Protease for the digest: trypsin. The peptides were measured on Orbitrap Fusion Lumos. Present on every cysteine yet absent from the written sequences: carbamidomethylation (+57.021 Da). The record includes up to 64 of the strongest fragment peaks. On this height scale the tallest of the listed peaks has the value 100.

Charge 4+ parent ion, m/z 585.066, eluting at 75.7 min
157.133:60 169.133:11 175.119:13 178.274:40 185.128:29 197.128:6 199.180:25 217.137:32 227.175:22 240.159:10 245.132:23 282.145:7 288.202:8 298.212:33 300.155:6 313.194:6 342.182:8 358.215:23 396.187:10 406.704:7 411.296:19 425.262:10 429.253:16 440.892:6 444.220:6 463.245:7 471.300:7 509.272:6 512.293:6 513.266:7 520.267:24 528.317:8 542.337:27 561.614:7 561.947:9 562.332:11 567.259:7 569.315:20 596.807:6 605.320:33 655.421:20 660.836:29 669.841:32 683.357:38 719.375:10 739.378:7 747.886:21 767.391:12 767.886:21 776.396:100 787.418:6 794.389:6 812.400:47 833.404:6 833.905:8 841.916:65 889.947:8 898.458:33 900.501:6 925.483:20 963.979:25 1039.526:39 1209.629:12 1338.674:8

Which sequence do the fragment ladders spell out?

Neutral mass 2336.235 Da (precursor m/z 585.066, 4+).

y series, read from the C-terminus, starting from water plus a proton (19.018):
y1 175.119: +156.101 = R
y2 288.202: +113.083 = L/I
y3 425.262: +137.060 = H
y4 512.293: +87.031 = S
y5 569.315: +57.022 = G
y6 683.357: +114.042 = N
y7 812.400: +129.043 = E
y8 925.483: +113.083 = L/I
y9 1039.526: +114.043 = N
y? 1209.629: +170.103 = a gap consistent with A + V, or G + L/I
y? 1338.674: +129.045 = E
Final y -> MH+: 998.57 = a gap, left open

b ions read from the N-terminal end; the starting point is a proton (1.007):
b2 185.128: +184.121 = a gap consistent with A + L/I
b3 298.212: +113.084 = L/I
b4 411.296: +113.084 = L/I
b5 542.337: +131.041 = M
b6 655.421: +113.084 = L/I
b? 900.501: +245.080 = a gap consistent with M + N

The complement of y 1338.674 lies 99.07 from b 900.501: V

From these steps alone: [184.121 Da]LLML[245.080 Da]VE[170.103 Da]NLENGSHLR. Each L may be isoleucine.

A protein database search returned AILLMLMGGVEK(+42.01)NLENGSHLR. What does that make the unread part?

AI weighs 184.121, for the gap of 184.121.
MGG weighs 245.083, for the gap of 245.080.
K(+42.01) weighs 170.106, for the gap of 170.103.
Peptide mass: 2336.234 Da (calculated).

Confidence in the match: probable
Matched peaks:
776.396: y14^2
841.916: y15^2
157.133: a2
812.400: y7
1039.526: y9
683.357: y6
898.458: y16^2
605.320: y10^2
298.212: b3
217.137: LM-CO internal
669.841: y11^2
185.128: b2
660.836: y11-H2O^2
542.337: b5
199.180: IL-CO internal
963.979: y17^2
520.267: y9^2
358.215: LLM internal
245.132: LM internal
227.175: IL internal
747.886: y13^2
767.886: y14-NH3^2
569.315: y5
925.483: y8
655.421: b6
411.296: b4
175.119: y1
767.391: y14-H2O^2
1209.629: y10
425.262: y3
719.375: y12^2
561.947: y15^3 13C
288.202: y2
833.905: y15-NH3^2 13C
1338.674: y11
889.947: y16-NH3^2
342.182: y6^2
463.245: y8^2
471.300: ILLM internal
739.378: y13-NH3^2
561.614: y15^3
282.145: EK(+42.01)-H2O internal
513.266: VEK(+42.01)N internal
406.704: y7^2
794.389: y7-H2O
300.155: EK(+42.01) internal
833.404: y15-NH3^2
512.293: y4
900.501: b9
596.807: y10-NH3^2